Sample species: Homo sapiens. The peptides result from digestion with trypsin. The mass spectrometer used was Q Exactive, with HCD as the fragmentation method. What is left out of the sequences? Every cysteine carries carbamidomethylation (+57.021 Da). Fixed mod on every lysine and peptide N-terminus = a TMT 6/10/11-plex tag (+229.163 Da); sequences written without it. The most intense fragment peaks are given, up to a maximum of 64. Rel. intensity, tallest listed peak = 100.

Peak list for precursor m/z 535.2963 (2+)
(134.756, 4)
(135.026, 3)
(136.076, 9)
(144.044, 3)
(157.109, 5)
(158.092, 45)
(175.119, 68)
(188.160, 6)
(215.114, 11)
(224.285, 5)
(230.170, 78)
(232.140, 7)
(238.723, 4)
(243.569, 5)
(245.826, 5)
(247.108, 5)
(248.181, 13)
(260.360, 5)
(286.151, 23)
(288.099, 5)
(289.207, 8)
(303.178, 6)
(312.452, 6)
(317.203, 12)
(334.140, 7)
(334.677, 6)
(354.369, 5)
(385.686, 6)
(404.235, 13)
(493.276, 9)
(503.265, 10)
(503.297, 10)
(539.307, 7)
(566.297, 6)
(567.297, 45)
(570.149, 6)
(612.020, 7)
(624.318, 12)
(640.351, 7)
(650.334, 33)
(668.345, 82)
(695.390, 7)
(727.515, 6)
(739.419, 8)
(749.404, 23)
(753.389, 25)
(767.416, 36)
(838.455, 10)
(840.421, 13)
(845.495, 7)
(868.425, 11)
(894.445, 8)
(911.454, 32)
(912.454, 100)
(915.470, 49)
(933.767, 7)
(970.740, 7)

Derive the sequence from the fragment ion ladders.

The neutral mass calculated from the precursor m/z 535.2963 and charge 2+ is 1068.578 Da.

In the y series, reading runs from the C-terminus and begins at water plus a proton (19.018):
y1 175.119: +156.101 = R
y2 232.140: +57.021 = G
y3 303.178: +71.038 = A
y5 503.297: +200.119 = a gap that could be L/I + S, or T + V
y7 753.389: +250.092 = a gap that could be S + Y
Mass difference, last y ion to MH+: 316.20 = S with the terminal +229.16

b ladder as read from the N-terminus, with a proton (1.007) as the base:
b1 317.203: +316.196 = S with the terminal +229.16
b2 404.235: +87.032 = S
b3 567.297: +163.062 = Y
b4 668.345: +101.048 = T
b5 767.416: +99.071 = V
b6 838.455: +71.039 = A
From the last b ion up to MH+ less water: 213.12 = a gap that could be G + R, or N + V

The sequence assigned to this spectrum is SSYTVAGR, and its computed mass is 1068.577 Da.

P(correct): 99%
Ion assignments:
* 136.08 = Y immonium
* 157.11 = y1-H2O+
* 158.09 = y1-NH3+
* 175.12 = y1+
* 215.11 = y2-NH3+
* 230.17 = tag ion
* 232.14 = y2+
* 286.15 = y3-NH3+
* 289.21 = a1+
* 303.18 = y3+
* 317.20 = b1+
* 404.24 = b2+
* 503.30 = y5+
* 539.31 = a3+
* 567.30 = b3+
* 640.35 = a4+
* 650.33 = b4-H2O+
* 668.35 = b4+
* 739.42 = a5+
* 749.40 = b5-H2O+
* 753.39 = y7+
* 767.42 = b5+
* 838.46 = b6+